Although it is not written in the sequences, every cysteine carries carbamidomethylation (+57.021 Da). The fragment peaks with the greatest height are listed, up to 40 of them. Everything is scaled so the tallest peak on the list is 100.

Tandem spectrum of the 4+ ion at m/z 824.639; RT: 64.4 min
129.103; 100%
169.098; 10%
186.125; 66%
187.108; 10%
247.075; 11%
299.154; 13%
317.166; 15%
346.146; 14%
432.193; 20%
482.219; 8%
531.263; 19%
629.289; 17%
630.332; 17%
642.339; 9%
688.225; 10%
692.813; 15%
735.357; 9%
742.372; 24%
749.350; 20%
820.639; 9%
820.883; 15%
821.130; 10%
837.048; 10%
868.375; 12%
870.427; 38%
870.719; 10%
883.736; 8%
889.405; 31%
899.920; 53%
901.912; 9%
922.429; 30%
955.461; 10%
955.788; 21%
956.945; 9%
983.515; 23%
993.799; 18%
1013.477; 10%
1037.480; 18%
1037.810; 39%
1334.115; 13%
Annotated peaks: 482.219 y(3) +CFR, 629.289 y(4) +F, 742.372 y(5) +L, 870.427 y(6) +Q, 983.515 y(7) +L, 642.339 y(10)++ +GDK, 899.920 y(14)++, 1013.477 y(16)++ +NI, 889.405 y(22)+++, 922.429 y(23)+++ +V, 955.461 y(24)+++ +V, 993.799 y(25)+++ +D, 1037.480 y(26)+++ +M, 186.125 b(2) +GK, 317.166 b(3) +M, 432.193 b(4) +D, 531.263 b(5) +V, 630.332 b(6) +V, 692.813 b(13)++, 749.350 b(14)++ +I, 1334.115 b(24)++, 169.098 b(2)-NH3, 299.154 b(3)-H2O, 247.075 internal-MD, 346.146 internal-MDV, 688.225 internal-PCEEGD, 955.788 y(24)+++ iso1, 1037.810 y(26)+++ iso1
Leading candidate: GKMDVVGTGQCHNIPCEEGDKLQLFCFR
Confidence in the match: 99%
Not ruled out: none
PTMs: only the fixed ones | Theoretical neutral mass: 3294.5042 Da | Organism: Homo sapiens | Measured neutral mass: 3294.527 Da

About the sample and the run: The sample is from Homo sapiens. Digestion enzyme: trypsin. Fragmentation = HCD.